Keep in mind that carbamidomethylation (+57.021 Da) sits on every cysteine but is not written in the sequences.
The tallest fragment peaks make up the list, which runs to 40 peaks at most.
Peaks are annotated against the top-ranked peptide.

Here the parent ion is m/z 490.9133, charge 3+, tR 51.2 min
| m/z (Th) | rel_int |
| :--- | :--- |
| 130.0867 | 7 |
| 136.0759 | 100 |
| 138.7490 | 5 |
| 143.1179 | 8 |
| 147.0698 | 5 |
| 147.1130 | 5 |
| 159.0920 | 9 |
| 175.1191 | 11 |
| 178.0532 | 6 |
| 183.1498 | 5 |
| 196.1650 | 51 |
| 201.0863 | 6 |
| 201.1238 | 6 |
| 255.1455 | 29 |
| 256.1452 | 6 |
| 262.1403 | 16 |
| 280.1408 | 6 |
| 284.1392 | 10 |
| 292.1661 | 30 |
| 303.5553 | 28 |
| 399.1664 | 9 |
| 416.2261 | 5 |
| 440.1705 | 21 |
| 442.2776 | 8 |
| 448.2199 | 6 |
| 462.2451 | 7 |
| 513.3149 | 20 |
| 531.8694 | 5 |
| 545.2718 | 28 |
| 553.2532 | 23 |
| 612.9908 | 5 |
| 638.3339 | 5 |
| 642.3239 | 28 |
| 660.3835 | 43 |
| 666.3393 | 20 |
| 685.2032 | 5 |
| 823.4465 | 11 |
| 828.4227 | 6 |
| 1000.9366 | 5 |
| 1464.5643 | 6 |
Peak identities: 130.09 (y(1)-NH3) | 136.08 (Imm-Y) | 147.11 (y(1)) | 159.09 (Imm-W) | 256.15 (internal PW-CO) | 262.14 (y(2)) | 280.14 (b(3)) | 284.14 (internal PW) | 399.17 (internal PWD) | 440.17 (b(4)) | 448.22 (y(3)) | 545.27 (y(4)) | 553.25 (b(5)) | 642.32 (y(5)) | 666.34 (b(6))
Assignment: AAHCLLYPPWDK (very strong)
Formula: C69H99N17O17S | Calculated mass: 1469.7126 Da | Precursor mass error: +3.7 ppm | Explained intensity: 48% | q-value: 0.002 | Observed mass: 1469.718 Da | Cleavage: one end was not made by the enzyme | Residues the ladder does not order: A1-H3

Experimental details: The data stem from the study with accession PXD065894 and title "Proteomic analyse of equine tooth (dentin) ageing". Derived from Equus caballus. The sample: material: dentin. The peptides result from digestion with trypsin. Instrument | Q Exactive HF.